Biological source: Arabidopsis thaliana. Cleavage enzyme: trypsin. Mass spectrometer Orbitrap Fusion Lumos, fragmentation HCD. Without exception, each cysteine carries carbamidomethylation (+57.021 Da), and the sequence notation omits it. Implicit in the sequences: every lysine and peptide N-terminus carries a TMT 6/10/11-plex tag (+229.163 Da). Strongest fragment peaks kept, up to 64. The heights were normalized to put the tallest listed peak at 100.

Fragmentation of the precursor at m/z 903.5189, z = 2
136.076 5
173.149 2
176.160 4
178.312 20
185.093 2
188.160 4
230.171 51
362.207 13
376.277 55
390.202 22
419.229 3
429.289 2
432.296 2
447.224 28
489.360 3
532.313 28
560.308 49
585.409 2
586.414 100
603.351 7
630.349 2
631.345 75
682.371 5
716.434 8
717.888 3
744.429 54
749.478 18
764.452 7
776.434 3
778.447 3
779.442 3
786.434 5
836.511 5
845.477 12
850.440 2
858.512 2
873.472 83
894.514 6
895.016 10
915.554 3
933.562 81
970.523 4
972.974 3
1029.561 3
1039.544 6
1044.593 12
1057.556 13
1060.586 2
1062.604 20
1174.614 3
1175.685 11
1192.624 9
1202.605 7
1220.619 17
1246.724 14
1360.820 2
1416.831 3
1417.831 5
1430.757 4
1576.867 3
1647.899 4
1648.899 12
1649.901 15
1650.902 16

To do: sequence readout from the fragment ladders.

A precursor at m/z 903.5189 with charge 2+ means a neutral mass of 1805.023 Da.

Reading from the C-terminal end, the y series starts at water plus a proton (19.018):
y1 376.277: +357.259 = K(+229.16)
y2 489.360: +113.083 = L/I
y3 586.414: +97.054 = P
y4 749.478: +163.064 = Y
y5 836.511: +87.033 = S
y6 933.562: +97.051 = P
y7 1062.604: +129.042 = E
y8 1175.685: +113.081 = L/I
y9 1246.724: +71.039 = A
y11 1416.831: +170.107 = a mass that would fit A + V, or G + L/I
How far from the last y ion to MH+? 389.20 = C(+57.02) with the terminal +229.16

The b ions, taken from the N-terminus, build up from a proton (1.007):
b1 390.202: +389.195 = C(+57.02) with the terminal +229.16
b2 447.224: +57.022 = G
b3 560.308: +113.084 = L/I
b4 631.345: +71.037 = A
b5 744.429: +113.084 = L/I
b6 873.472: +129.043 = E
b7 970.523: +97.051 = P
b8 1057.556: +87.033 = S
b9 1220.619: +163.063 = Y
b11 1430.757: +210.138 = a mass that would fit L/I + P
From the last b ion to the whole peptide (MH+ - H2O): 357.26 = K(+229.16)

The sequence assigned to this spectrum is CGIAIEPSYPIK, and its computed mass is 1805.016 Da. Caveat: nothing in these steps tells L from I.

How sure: high, 99%
Fragment ions: Y immonium 136.076, int(PS) 185.093, cleaved tag 230.171, a1 362.207, y1 376.277, b1 390.202, a2 419.229, b2 447.224, y2 489.360, a3 532.313, b3 560.308, y3 586.414, a4 603.351, b4 631.345, a5 716.434, b5 744.429, y4 749.478, y5 836.511, a6 845.477, b6 873.472, precursor-18(2+) 894.514, precursor-18(2+) M+1 895.016, y6-18 915.554, y6 933.562, b7 970.523, a8 1029.561, b8-18 1039.544, y7-18 1044.593, b8 1057.556, y7 1062.604, y8 1175.685, a9 1192.624, b9-18 1202.605, b9 1220.619, y9 1246.724, y11 1416.831, y11 M+1 1417.831, b11 1430.757